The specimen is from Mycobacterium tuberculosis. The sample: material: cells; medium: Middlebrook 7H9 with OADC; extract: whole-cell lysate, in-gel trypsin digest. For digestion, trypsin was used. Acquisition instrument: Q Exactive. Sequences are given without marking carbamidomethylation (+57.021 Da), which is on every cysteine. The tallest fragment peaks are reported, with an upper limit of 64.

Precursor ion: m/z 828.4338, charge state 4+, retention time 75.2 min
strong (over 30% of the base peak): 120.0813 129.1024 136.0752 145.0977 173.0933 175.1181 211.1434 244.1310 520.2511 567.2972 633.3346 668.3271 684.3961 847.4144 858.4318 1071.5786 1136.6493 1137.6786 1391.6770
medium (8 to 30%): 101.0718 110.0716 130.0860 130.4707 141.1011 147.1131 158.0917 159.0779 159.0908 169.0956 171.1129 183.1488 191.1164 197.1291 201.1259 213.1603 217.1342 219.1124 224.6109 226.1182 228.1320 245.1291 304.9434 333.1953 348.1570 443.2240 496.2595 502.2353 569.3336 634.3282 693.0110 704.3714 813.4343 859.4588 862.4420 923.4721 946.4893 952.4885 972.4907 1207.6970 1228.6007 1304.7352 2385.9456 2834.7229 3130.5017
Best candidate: TAAFEIVDVLGTAPDVHALPVGNAGNITAYWK
Probability correct: 0.90
Not ruled out: -
Elemental formula: C152H232N38O45; Theoretical neutral mass: 3309.7034 Da; Precursor error: +0.8 ppm; Bond coverage: 12 of 31; From protein: Threonine synthase (thrC, P9WG59); Protein positions: 175-206; Taxon: Mycobacterium tuberculosis; Neutral mass: 3309.706 Da
Assignments:
| m/z | ion |
|---|---|
| 110.0716 | immonium H |
| 120.0813 | immonium F |
| 129.1024 | y1-H2O |
| 130.0860 | y1-NH3 |
| 136.0752 | immonium Y |
| 145.0977 | a2 |
| 147.1131 | y1 |
| 159.0908 | immonium W |
| 173.0933 | b2 |
| 226.1182 | b3-H2O |
| 244.1310 | b3 |
| 333.1953 | y2 |
| 348.1570 | internal AFE |
| 496.2595 | y3 |
| 502.2353 | b5-H2O |
| 520.2511 | b5 |
| 567.2972 | y4 |
| 633.3346 | b6 |
| 668.3271 | y5 |
| 847.4144 | b8 |
| 946.4893 | b9 |
| 952.4885 | y8 |